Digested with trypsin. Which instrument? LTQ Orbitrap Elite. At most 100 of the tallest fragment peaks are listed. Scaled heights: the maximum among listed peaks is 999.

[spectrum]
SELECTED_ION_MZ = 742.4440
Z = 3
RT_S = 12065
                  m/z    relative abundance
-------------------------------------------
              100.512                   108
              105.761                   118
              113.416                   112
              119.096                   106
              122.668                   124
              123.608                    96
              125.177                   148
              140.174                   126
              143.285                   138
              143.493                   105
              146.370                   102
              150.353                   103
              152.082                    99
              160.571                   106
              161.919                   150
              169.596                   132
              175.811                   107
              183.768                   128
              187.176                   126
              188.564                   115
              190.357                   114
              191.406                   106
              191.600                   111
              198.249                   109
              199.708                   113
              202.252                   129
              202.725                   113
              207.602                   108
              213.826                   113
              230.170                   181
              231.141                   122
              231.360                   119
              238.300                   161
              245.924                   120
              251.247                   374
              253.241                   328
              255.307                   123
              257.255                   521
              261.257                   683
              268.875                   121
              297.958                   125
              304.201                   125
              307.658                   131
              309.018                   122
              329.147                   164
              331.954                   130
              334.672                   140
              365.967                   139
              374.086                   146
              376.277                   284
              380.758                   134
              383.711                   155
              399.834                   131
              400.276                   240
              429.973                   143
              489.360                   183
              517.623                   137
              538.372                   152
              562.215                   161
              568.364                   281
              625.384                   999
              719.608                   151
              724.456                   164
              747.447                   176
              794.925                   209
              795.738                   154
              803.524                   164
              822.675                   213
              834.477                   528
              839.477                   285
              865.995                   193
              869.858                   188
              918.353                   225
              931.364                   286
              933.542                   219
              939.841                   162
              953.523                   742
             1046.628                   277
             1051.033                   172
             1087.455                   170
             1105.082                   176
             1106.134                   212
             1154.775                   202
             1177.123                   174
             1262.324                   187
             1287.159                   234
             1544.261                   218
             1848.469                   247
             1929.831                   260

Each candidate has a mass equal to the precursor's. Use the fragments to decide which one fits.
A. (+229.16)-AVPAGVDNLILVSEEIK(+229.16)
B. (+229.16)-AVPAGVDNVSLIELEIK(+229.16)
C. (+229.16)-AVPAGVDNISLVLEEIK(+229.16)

A. Matched b and y ions per candidate: 12 for A, 8 for B and 9 for C.

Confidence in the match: 99%
Interpreted peaks:
| m/z | ion |
|---|---|
| 376.28 | y1 |
| 489.36 | y2 |
| 747.45 | y4 |
| 834.48 | y5 |
| 933.54 | y6 |
| 1046.63 | y7 |
| 400.28 | b2 |
| 568.36 | b4 |
| 625.38 | b5 |
| 724.46 | b6 |
| 839.48 | b7 |
| 953.52 | b8 |
| 329.15 | internal VDN |
| 230.17 | whole tag |